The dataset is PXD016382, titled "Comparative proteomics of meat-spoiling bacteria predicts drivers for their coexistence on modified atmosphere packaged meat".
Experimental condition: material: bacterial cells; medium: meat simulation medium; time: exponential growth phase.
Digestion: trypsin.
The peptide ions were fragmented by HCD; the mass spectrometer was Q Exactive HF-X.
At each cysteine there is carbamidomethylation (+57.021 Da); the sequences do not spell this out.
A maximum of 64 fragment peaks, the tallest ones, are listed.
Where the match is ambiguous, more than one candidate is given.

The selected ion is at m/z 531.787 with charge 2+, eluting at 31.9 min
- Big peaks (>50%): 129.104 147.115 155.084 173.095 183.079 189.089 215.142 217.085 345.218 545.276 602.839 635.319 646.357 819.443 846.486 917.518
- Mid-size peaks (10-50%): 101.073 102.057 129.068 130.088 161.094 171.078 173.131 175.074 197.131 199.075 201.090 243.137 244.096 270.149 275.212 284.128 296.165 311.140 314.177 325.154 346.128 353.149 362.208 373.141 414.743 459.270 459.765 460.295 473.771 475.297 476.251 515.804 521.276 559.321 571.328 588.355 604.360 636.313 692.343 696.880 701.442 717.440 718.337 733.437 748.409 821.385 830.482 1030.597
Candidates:
1. SEELKMPTK (0.99)
Theoretical neutral mass: 1061.5427 Da
Intensity explained: 29%
Cleavages seen: 5 of 8
Protein's organism: Carnobacterium maltaromaticum
Precursor neutral mass: 1061.559 Da
Fragment ions:
217.09,b2
189.09,a2
129.10,y1-H2O
147.12,y1
345.22,y3
846.49,y7
346.13,b3
102.06,immonium E
130.09,y1-NH3
604.36,y5
717.44,y6
414.74,y7-H2O++
199.08,b2-H2O
Probable second peptide in the scan: EIAINSGTTR/2 at m/z 531.29, with b2 243.14, b3 314.18, y5 521.28, y6 635.32, y7 748.41, y8 819.44